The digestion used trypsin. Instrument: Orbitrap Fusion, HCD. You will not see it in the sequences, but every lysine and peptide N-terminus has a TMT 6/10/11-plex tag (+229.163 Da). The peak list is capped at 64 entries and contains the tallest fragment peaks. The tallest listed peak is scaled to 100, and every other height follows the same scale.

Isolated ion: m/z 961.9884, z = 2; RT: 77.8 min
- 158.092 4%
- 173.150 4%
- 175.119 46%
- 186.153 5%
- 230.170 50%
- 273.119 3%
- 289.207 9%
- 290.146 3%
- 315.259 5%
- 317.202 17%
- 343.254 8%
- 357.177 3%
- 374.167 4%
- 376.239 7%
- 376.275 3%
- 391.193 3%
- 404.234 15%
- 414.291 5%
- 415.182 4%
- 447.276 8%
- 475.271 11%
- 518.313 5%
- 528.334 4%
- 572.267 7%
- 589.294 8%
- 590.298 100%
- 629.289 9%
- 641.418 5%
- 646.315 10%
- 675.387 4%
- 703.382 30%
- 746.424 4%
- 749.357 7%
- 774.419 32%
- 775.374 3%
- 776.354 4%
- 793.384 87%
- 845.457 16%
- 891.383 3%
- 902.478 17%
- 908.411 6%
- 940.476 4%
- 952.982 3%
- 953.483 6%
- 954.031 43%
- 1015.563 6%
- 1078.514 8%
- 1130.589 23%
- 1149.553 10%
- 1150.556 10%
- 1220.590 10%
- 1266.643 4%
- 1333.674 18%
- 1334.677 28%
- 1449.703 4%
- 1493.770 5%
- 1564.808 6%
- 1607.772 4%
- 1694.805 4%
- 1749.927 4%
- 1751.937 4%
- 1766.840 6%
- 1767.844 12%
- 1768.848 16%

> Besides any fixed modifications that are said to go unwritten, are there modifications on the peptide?
No modification to report.

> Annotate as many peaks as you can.
158.092 y1-NH3; 175.119 y1; 230.170 tag ion; 273.119 y2-NH3; 289.207 a1; 290.146 y2; 317.202 b1; 357.177 AGLD internal; 374.167 y3-NH3; 376.239 a2; 391.193 y3; 404.234 b2; 415.182 PTTD internal; 447.276 a3; 475.271 b3; 572.267 y5-NH3; 589.294 y5; 590.298 b4; 629.289 y6-NH3; 646.315 y6; 675.387 a5; 703.382 b5; 746.424 a6; 774.419 b6; 775.374 y7-H2O; 776.354 y7-NH3; 793.384 y7; 845.457 b7; 891.383 y8-NH3; 902.478 b8; 908.411 y8; 952.982 p-H2O^2; 953.483 p-H2O^2+i; 1015.563 b9; 1078.514 y10; 1130.589 b10; 1149.553 y11; 1150.556 y11+i; 1220.590 y12; 1333.674 y13; 1334.677 b12

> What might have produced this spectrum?
SSADLAAGLDFGPTTDR, probability 99%

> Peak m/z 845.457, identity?
mz=845.457; ion=b7; description=the first 7 residues (SSADLAA), charge 1+

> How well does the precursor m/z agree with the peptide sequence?
The calculated m/z is 961.9865, so the error is +2.0 ppm.

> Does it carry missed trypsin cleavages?
It has none.